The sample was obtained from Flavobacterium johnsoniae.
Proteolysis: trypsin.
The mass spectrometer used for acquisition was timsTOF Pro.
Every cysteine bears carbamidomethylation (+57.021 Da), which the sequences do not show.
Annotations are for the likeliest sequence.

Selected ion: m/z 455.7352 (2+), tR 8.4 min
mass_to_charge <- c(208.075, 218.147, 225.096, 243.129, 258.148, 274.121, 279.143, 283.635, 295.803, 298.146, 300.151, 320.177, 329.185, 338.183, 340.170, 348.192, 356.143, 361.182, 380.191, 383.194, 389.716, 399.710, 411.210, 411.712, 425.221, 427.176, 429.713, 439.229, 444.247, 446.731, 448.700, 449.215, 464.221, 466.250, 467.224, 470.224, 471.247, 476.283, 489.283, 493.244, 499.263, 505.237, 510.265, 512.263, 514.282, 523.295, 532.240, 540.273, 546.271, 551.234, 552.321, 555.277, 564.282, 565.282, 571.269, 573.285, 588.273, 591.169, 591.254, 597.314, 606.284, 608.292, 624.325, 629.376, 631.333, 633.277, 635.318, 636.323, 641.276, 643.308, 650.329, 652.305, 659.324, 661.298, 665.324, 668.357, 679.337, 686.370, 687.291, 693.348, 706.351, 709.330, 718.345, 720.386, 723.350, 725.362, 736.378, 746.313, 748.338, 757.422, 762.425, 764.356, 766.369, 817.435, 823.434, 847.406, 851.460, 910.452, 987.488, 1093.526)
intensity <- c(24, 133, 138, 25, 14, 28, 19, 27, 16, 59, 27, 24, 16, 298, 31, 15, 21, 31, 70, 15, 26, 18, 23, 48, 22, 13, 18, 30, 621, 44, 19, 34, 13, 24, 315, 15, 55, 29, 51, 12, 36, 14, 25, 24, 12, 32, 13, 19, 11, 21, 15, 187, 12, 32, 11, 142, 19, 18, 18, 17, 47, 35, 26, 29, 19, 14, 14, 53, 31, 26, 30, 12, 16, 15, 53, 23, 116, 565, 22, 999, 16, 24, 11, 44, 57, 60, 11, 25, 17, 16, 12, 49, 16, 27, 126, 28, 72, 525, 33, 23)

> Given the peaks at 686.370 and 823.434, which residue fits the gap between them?
Between the peaks lies a gap of 137.064, matching histidine (H), for which the residue mass is 137.059.

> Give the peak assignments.
y2 218.147, y4 444.247, y5 573.285, y6 686.370, y7 823.434, b2 225.096, b3 338.183, b4 467.224, b5 564.282, b7 764.356, y3-H2O 329.185, y5-H2O 555.277, y6-H2O 668.357, b3-H2O 320.177, b4-H2O 449.215, b5-H2O 546.271, a4 439.229, p-H2O(2+) 446.731, EPE internal 356.143, HLE internal 380.191

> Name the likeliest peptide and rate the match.
SHLEPEAK
ID confidence: 99%